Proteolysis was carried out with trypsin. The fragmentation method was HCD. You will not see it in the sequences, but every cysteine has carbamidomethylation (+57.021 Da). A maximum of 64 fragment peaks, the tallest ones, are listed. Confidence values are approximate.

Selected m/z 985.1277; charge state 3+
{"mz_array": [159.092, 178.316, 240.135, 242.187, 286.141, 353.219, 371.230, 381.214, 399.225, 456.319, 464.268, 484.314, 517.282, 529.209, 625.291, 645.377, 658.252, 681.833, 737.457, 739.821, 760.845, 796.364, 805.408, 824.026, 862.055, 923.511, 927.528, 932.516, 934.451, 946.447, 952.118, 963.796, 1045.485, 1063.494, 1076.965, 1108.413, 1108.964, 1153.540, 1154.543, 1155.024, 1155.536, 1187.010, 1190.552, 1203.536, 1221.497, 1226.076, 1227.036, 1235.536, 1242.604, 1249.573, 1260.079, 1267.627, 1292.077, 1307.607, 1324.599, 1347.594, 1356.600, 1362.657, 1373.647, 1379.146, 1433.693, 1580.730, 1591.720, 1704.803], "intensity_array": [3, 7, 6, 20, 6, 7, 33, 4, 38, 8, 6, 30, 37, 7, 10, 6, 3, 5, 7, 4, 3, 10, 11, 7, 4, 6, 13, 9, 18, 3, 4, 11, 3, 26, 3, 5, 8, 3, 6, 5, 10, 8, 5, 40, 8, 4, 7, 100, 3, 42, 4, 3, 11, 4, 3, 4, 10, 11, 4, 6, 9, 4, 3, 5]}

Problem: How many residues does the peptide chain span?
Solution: It has 24 residues.

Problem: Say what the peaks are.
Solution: 517.282 [y4]; 645.377 [y5 +K]; 805.408 [y6 +C]; 934.451 [y7 +E]; 1063.494 [y8 +E]; 1249.573 [y9 +W]; 625.291 [y9++]; 1362.657 [y10 +L]; 681.833 [y10++]; 1433.693 [y11 +A]; 1580.730 [y12 +M[+15.9949]]; 1108.964 [y17++]; 1187.010 [y19++ +GV]; 1235.536 [y20++ +P]; 1292.077 [y21++ +L]; 1356.600 [y22++ +E]; 242.187 [b2 +LK]; 371.230 [b3 +E]; 484.314 [b4 +L]; 737.457 [b7 +PGV]; 1242.604 [b11]; 1373.647 [b12 +M]; 760.845 [b13++ +M[+15.9949]]; 1591.720 [b14 +A]; 796.364 [b14++]; 1704.803 [b15 +L]; 1347.594 [b22++]; 1045.485 [y8-H2O]; 1076.965 [y17-CH4SO++]; 1203.536 [y20-CH4SO++]; 1260.079 [y21-CH4SO++]; 1324.599 [y22-CH4SO++]; 353.219 [b3-H2O]; 456.319 [a4]; 963.796 [p-CH4SO+++]; 529.209 [int PGVCN[+0.9840]]; 658.252 [int PGVCN[+0.9840]E]; 159.092 [W immonium]

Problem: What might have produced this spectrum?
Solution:
1. LKELPGVCN[+0.9840]ETMM[+15.9949]ALWEECKPCLK [fairly high, 95%]